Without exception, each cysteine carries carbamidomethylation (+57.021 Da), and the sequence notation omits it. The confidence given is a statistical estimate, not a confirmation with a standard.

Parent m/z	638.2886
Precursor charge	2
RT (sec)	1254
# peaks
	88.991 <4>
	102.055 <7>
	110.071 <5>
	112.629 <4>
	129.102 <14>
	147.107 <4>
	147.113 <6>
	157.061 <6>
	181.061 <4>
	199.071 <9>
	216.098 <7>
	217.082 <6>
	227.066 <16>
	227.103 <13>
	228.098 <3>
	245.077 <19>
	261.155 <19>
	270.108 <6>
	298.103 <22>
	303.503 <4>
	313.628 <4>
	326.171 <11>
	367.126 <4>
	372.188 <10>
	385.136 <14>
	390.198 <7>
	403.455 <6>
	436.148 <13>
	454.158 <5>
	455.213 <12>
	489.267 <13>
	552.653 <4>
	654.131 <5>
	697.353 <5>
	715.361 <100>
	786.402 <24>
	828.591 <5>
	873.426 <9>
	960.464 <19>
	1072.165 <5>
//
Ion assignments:
y1 +K: 147.113
y2 +N: 261.155
y3 +E: 390.198
y4 +V: 489.267
y6 +PE: 715.361
y7 +A: 786.402
y8 +S: 873.426
y9 +S: 960.464
b2 +ED: 245.077
y1-H2O: 129.102
y3-H2O: 372.188
y6-H2O: 697.353
b2-H2O: 227.066
b3-H2O: 298.103
b4-H2O: 385.136
a1: 102.055
a2: 217.082
int(PE): 227.103
int(PEV): 326.171
int(PEVE): 455.213
Ranking:
- EDASSAPEVENK - 99%
Formula: C51H82N14O24 | Precursor error: +0.0 ppm | Intensity explained: 76% | Taxon: Schistosoma mansoni | Peptide ends: one end was not made by the enzyme | Residues whose order the peaks leave open: E1-D2, P7-E8

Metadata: The biological source of the sample is Schistosoma mansoni. Recorded for this sample: material: esophageal fragment; time: adult, 45 days after mouse infection. The digest was prepared with trypsin.